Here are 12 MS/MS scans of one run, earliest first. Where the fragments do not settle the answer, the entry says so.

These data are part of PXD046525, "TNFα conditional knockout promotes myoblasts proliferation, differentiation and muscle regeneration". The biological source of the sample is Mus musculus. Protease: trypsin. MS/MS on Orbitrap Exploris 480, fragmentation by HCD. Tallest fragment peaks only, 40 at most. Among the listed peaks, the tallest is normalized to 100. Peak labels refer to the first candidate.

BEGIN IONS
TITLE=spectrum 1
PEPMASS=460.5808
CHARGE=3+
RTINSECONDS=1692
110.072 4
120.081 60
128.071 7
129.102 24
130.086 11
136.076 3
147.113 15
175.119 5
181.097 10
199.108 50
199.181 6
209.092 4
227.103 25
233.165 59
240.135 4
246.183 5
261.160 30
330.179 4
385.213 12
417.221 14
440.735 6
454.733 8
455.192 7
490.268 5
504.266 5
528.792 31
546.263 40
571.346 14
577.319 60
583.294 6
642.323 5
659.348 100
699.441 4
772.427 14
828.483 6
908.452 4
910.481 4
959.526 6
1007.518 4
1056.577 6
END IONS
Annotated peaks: 147.113 -> y1 +K; 246.183 -> y2 +V; 571.346 -> y5 +PEV; 699.441 -> y6 +K; 828.483 -> y7 +E; 959.526 -> y8 +M; 1056.577 -> y9 +P; 528.792 -> y9++; 577.319 -> y10++ +P; 385.213 -> y10+++; 227.103 -> b2 +[Delta:H(2)C(2)]-EA; 129.102 -> y1-H2O; 130.086 -> y1-NH3; 209.092 -> b2-H2O; 128.071 -> a1; 199.108 -> a2; 583.294 -> int. PPMEK
Candidates, best first:
- [Delta:H(2)C(2)]-EAPPMEKPEVVK - 50%
Precursor neutral mass: 1378.721 Da

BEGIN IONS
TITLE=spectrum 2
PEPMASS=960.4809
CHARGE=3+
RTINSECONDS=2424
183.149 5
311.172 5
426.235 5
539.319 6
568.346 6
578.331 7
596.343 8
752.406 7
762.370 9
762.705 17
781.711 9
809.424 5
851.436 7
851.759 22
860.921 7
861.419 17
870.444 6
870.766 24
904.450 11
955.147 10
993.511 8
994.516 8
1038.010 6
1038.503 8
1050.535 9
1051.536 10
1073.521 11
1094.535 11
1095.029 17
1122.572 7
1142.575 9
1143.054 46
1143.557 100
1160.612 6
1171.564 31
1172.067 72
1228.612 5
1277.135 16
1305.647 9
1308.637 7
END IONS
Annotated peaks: 752.406 -> y8; 809.424 -> y9 +G; 993.511 -> y11 +PS; 1050.535 -> y12 +G; 860.921 -> y19++; 426.235 -> b5; 539.319 -> b6 +I; 596.343 -> b7 +G; 311.172 -> b4-H2O; 578.331 -> b7-H2O; 1308.637 -> b31-H2O++; 568.346 -> a7; 994.516 -> y11 isotope; 1051.536 -> y12 isotope
Candidates, best first:
- GLTGPIGPP[Oxidation]GPAGAP[Oxidation]GDKGEAGPSGPPGPTGAR - 35%
Precursor neutral mass: 2878.421 Da

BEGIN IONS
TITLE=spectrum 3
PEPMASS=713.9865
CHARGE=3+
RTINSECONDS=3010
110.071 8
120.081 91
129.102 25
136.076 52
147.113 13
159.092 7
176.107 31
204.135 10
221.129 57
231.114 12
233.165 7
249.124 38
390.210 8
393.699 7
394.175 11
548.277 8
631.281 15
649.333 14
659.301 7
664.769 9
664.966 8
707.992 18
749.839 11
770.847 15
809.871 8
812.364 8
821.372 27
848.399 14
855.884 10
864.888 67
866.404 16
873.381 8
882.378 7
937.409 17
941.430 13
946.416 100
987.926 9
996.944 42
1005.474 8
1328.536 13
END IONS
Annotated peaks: 147.113 -> y1 +K; 204.135 -> y2 +G; 390.210 -> y3 +W; 548.277 -> y5 +GT; 649.333 -> y6 +T; 393.699 -> y7++ +H; 1328.536 -> y12; 664.769 -> y12++; 770.847 -> y14++ +LV; 821.372 -> y15++ +T; 864.888 -> y16++ +S; 946.416 -> y17++ +Y; 631.281 -> y17+++; 996.944 -> y18++ +T; 664.966 -> y18+++; 249.124 -> b2 +FT; 129.102 -> y1-H2O; 812.364 -> y15-H2O++; 855.884 -> y16-H2O++; 937.409 -> y17-H2O++; 987.926 -> y18-H2O++; 231.114 -> b2-H2O; 394.175 -> b3-H2O; 221.129 -> a2; 707.992 -> p-H2O+++; 110.071 -> Imm-H; 120.081 -> Imm-F; 136.076 -> Imm-Y; 159.092 -> Imm-W
Candidates, best first:
- FTYSTLVDGC[Carbamidomethyl]TSHTGTWGK + a sodium ion in place of a proton (+21.982 Da) (site open) - 90%
Source protein: Collagen alpha-1(I) chain (Col1a1, P11087)
Precursor neutral mass: 2138.938 Da

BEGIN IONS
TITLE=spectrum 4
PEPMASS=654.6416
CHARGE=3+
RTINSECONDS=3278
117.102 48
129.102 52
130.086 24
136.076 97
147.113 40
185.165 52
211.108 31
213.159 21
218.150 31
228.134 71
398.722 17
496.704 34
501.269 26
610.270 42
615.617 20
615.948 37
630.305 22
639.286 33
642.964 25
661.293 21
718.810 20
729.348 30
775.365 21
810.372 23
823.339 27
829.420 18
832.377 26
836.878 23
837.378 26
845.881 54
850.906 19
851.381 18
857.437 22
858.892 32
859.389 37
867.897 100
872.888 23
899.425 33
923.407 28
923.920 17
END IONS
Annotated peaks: 147.113 -> y1 +K; 218.150 -> y2 +A; 501.269 -> y5 +GPE; 630.305 -> y6 +E; 857.437 -> y8 +NI; 718.810 -> y13++; 832.377 -> y15++ +NL; 867.897 -> y16++ +A; 228.134 -> b2 +VQ; 129.102 -> y1-H2O; 130.086 -> y1-NH3; 858.892 -> y16-H2O++; 859.389 -> y16-NH3++; 923.407 -> y17-NH3++; 211.108 -> b2-NH3
Candidates, best first:
- VQANLDTPDINIEGPEAK plus a calcium ion in place of two protons (+37.947 Da), site not determined - 90%
Source protein: AHNAK nucleoprotein (Ahnak, E9Q616)
Precursor neutral mass: 1960.903 Da

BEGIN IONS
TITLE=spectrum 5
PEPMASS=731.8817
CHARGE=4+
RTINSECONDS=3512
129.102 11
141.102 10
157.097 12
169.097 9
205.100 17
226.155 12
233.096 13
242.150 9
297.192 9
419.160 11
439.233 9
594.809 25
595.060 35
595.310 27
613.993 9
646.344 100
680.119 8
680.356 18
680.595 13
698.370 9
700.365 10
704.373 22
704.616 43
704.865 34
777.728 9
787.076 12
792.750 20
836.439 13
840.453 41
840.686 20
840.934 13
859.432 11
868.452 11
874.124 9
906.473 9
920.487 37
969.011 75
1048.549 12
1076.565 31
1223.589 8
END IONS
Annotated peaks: 836.439 -> y15++; 920.487 -> y17++ +PA; 613.993 -> y17+++; 969.011 -> y18++ +P; 646.344 -> y18+++; 1076.565 -> y21++ +GGT; 233.096 -> b2 +TM; 419.160 -> b4 +EG; 205.100 -> a2; 242.150 -> int. IGA
Candidates, best first:
- TMEGIGAIGGTPPAFNRPAPGAEFAPNKR - 60%
Precursor neutral mass: 2923.498 Da

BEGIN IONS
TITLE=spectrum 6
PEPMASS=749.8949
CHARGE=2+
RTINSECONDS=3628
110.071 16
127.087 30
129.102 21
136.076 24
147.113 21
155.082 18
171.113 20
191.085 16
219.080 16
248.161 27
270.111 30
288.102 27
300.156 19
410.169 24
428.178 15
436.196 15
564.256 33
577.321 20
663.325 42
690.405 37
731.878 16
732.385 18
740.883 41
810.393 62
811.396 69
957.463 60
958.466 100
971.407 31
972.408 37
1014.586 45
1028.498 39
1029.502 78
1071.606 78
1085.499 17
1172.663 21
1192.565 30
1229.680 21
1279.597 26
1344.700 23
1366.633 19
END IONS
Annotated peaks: 147.113 -> y1 +K; 248.161 -> y2 +T; 577.321 -> y5 +TDI; 690.405 -> y6 +L; 1014.586 -> y9 +PNI; 1071.606 -> y10 +G; 1172.663 -> y11 +T; 1229.680 -> y12 +G; 1344.700 -> y13 +D; 155.082 -> b2 +GP; 270.111 -> b3 +D; 428.178 -> b5 +GT; 129.102 -> y1-H2O; 410.169 -> b5-H2O; 127.087 -> a2; 740.883 -> p-H2O++
Candidates, best first:
- GPDGTGPNILTDITK - 99%
Calculated monoisotopic mass: 1497.7675 Da
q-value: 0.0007
Source protein: Elongation factor 2 (Eef2, P58252)
Precursor neutral mass: 1497.775 Da
Cleavage: one end was not made by the enzyme
Order not shown by the fragments: G1-P2, P7-I9, T11-I13

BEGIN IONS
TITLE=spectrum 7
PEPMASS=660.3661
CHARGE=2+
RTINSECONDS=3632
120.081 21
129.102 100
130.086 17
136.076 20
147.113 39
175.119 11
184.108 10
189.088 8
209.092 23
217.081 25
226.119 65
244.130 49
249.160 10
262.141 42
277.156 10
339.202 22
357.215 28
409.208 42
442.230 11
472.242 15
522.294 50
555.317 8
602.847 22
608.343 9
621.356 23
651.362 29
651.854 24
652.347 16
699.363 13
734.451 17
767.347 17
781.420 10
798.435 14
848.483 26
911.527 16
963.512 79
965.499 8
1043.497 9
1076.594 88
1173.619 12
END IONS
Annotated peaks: 147.113 -> y1 +K; 262.141 -> y2 +D; 409.208 -> y3 +F; 522.294 -> y4 +L; 621.356 -> y5 +V; 734.451 -> y6 +L; 848.483 -> y7 +N; 963.512 -> y8 +N[Deamidated]; 1076.594 -> y9 +L; 602.847 -> y10++ +K; 244.130 -> b2 +DK; 357.215 -> b3 +L; 472.242 -> b4 +N[Deamidated]; 699.363 -> b6 +NL; 798.435 -> b7 +V; 911.527 -> b8 +L; 1173.619 -> b10 +FD; 129.102 -> y1-H2O; 130.086 -> y1-NH3; 226.119 -> b2-H2O; 339.202 -> b3-H2O; 781.420 -> b7-NH3; 651.362 -> p-H2O++; 651.854 -> p-NH3++; 442.230 -> int. N[Deamidated]NLV; 120.081 -> Imm-F
Candidates, best first:
- DKLN[Deamidated]NLVLFDK - 98%
Calculated monoisotopic mass: 1318.7133 Da
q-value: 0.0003
Source protein: Small ribosomal subunit protein eS25 (Rps25, P62852)
Precursor neutral mass: 1318.718 Da
Order not shown by the fragments: none

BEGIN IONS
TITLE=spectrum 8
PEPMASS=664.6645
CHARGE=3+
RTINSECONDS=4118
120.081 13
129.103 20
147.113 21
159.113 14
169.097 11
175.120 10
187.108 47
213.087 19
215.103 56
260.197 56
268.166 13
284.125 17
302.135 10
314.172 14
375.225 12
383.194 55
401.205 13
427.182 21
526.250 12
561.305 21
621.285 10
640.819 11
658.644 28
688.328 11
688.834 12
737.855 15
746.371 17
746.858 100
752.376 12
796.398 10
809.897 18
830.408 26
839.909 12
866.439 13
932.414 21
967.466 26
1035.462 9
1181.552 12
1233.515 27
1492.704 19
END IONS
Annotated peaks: 147.113 -> y1 +K; 260.197 -> y2 +L; 375.225 -> y3 +N[Deamidated]; 561.305 -> y4 +W; 830.408 -> y7 +GPD; 967.466 -> y8 +H; 1181.552 -> y10 +DV; 640.819 -> y11++ +V; 1492.704 -> y13 +PD; 746.858 -> y13++; 796.398 -> y14++ +V; 839.909 -> y15++ +S; 215.103 -> b2 +VD; 314.172 -> b3 +V; 401.205 -> b4 +S; 129.103 -> y1-H2O; 737.855 -> y13-H2O++; 383.194 -> b4-H2O; 187.108 -> a2; 213.087 -> int. PD; 284.125 -> int. DVS-H2O; 302.135 -> int. DVS; 427.182 -> int. PDVD; 526.250 -> int. PDVDV
Candidates, best first:
- VDVSVPDVDVHGPDWN[Deamidated]LK - 99%
Calculated monoisotopic mass: 1990.9636 Da
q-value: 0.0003
Source protein: AHNAK nucleoprotein (Ahnak, E9Q616)
Precursor neutral mass: 1990.972 Da
Order not shown by the fragments: V1-D2, P6-D7, D9-V10, G12-D14

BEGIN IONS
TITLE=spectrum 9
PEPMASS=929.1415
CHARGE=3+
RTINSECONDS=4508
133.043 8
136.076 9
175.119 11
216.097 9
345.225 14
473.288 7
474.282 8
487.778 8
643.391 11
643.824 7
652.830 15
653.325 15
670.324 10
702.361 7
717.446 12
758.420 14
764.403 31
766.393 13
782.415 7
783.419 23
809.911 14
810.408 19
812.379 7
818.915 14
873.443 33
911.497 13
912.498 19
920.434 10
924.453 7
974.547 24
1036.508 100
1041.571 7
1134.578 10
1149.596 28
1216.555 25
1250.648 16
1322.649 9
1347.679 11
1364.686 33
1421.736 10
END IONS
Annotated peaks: 175.119 -> y1 +R; 345.225 -> y3 +GL; 473.288 -> y4 +Q; 643.391 -> y6 +AV; 758.420 -> y7 +N[Deamidated]; 873.443 -> y8 +D; 1036.508 -> y9 +Y; 1149.596 -> y10 +I; 1250.648 -> y11 +T; 1364.686 -> y12 +N; 764.403 -> b7; 974.547 -> b9 +PL; 487.778 -> b9++; 1134.578 -> b10 +C[Carbamidomethyl]; 1322.649 -> b12 +TS; 1421.736 -> b13 +V; 818.915 -> b15++ +NT; 1347.679 -> y12-NH3; 652.830 -> b12-H2O++; 653.325 -> b12-NH3++; 702.361 -> b13-H2O++; 809.911 -> b15-H2O++; 810.408 -> b15-NH3++; 216.097 -> int. NT; 133.043 -> Imm-C(cam); 136.076 -> Imm-Y
Candidates, best first:
- VTGLHQQPLC[Carbamidomethyl]TSVNTIYDN[Deamidated]AVQGLR - 99%
Calculated monoisotopic mass: 2784.3865 Da
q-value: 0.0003
Source protein: Leucine-rich repeat-containing protein 59 (Lrrc59, Q922Q8)
Precursor neutral mass: 2784.403 Da
Order not shown by the fragments: V1-Q7, P8-L9, T11-S12, A20-V21, G23-L24

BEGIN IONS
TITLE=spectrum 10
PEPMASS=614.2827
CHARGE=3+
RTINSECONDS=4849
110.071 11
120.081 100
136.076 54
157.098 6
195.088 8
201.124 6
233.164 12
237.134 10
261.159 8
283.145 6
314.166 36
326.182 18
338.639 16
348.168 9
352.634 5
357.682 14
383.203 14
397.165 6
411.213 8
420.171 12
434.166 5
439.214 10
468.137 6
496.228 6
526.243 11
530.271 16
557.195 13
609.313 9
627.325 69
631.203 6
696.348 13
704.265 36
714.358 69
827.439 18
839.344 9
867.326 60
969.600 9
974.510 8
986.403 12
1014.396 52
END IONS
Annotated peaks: 326.182 -> y3 +HGL; 383.203 -> y4 +G; 530.271 -> y5 +F; 627.325 -> y6 +P; 314.166 -> y6++; 714.358 -> y7 +S; 357.682 -> y7++; 827.439 -> y8 +I; 974.510 -> y9 +F; 237.134 -> b2 +VH; 397.165 -> b3 +C[Carbamidomethyl]; 557.195 -> b4 +C[Carbamidomethyl]; 704.265 -> b5 +F; 352.634 -> b5++; 867.326 -> b6 +Y; 434.166 -> b6++; 1014.396 -> b7 +F; 696.348 -> y7-H2O; 986.403 -> a7; 195.088 -> int. GH; 201.124 -> int. IS; 233.164 -> int. FI-CO; 261.159 -> int. FI; 468.137 -> int. C[Carbamidomethyl]C[Carbamidomethyl]F; 496.228 -> int. PFGHG; 631.203 -> int. C[Carbamidomethyl]C[Carbamidomethyl]FY; 110.071 -> Imm-H; 120.081 -> Imm-F; 136.076 -> Imm-Y
Candidates, best first:
- VHC[Carbamidomethyl]C[Carbamidomethyl]FYFISPFGHGL - 99%
Calculated monoisotopic mass: 1839.8225 Da
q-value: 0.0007
Source protein: Septin-2 (Septin2, P42208)
Precursor neutral mass: 1839.826 Da
Cleavage: one end was not made by the enzyme
Order not shown by the fragments: V1-H2, H13-L15

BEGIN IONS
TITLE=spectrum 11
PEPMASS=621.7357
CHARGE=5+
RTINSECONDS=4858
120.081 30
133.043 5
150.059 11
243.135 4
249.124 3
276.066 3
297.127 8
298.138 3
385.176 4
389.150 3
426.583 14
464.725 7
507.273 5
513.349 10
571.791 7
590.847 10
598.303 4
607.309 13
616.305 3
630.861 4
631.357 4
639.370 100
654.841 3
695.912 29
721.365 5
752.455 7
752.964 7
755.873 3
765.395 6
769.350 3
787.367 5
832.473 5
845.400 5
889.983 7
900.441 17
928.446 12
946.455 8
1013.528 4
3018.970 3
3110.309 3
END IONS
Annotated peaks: 513.349 -> y4; 590.847 -> y10++; 639.370 -> y11++ +P; 426.583 -> y11+++; 695.912 -> y12++ +L; 752.455 -> y13++ +I; 832.473 -> y14++ +C[Carbamidomethyl]; 889.983 -> y15++ +D; 631.357 -> y16+++ +L; 787.367 -> b9; 900.441 -> b10 +L; 1013.528 -> b11 +L; 507.273 -> b11++; 571.791 -> b12++ +E; 607.309 -> b13++ +A; 721.365 -> b15++ +LD; 630.861 -> y11-NH3++; 769.350 -> b9-H2O; 385.176 -> b9-H2O++; 598.303 -> b13-H2O++; 654.841 -> b14-H2O++; 243.135 -> int. LE; 276.066 -> int. DC[Carbamidomethyl]; 389.150 -> int. LDC[Carbamidomethyl]; 133.043 -> Imm-C(cam)
Candidates, best first:
- KDGSASGTT[Dehydrated]LLEALDC[Carbamidomethyl]ILPPTRPTDKPLR - 10%
- KDGSASGT[Dehydrated]TLLEALDC[Carbamidomethyl]ILPPTRPTDKPLR - 10%
- KDGSAS[Dehydrated]GTTLLEALDC[Carbamidomethyl]ILPPTRPTDKPLR - 5%
- KDGS[Dehydrated]ASGTTLLEALDC[Carbamidomethyl]ILPPTRPTDKPLR - 5%
Positional isomers that this scan does not fully resolve.
Precursor neutral mass: 3103.642 Da

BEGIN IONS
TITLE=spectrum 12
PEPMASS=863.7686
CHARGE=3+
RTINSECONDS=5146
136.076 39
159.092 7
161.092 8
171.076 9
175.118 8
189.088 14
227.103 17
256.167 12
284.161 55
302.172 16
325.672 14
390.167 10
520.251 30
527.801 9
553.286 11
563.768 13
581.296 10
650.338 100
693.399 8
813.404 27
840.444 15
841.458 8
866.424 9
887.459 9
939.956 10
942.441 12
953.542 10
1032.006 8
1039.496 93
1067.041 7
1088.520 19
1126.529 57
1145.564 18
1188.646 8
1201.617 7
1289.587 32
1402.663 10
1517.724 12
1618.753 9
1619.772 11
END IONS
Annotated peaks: 175.118 -> y1 +R; 553.286 -> y5; 650.338 -> y6 +P; 325.672 -> y6++; 813.404 -> y7 +Y; 942.441 -> y8 +E; 1039.496 -> y9 +P; 520.251 -> y9++; 1126.529 -> y10 +S; 563.768 -> y10++; 1289.587 -> y11 +Y; 1402.663 -> y12 +L; 1517.724 -> y13 +D; 1618.753 -> y14 +T; 866.424 -> y15++ +L; 939.956 -> y16++ +F; 189.088 -> b2 +ST; 302.172 -> b3 +L; 171.076 -> b2-H2O; 284.161 -> b3-H2O; 581.296 -> b6-NH3; 693.399 -> b7-H2O; 841.458 -> b8-NH3; 953.542 -> b9-H2O; 161.092 -> a2; 227.103 -> int. PE; 390.167 -> int. PEY; 136.076 -> Imm-Y
Candidates, best first:
- STLINS[Dehydrated]LFLTDLYSPEYPGPSHR - 85%
Calculated monoisotopic mass: 2588.2911 Da
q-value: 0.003
Source protein: Septin-7 (Septin7, O55131)
Precursor neutral mass: 2588.284 Da
Order not shown by the fragments: S1-T2, I4-L7, G19-H22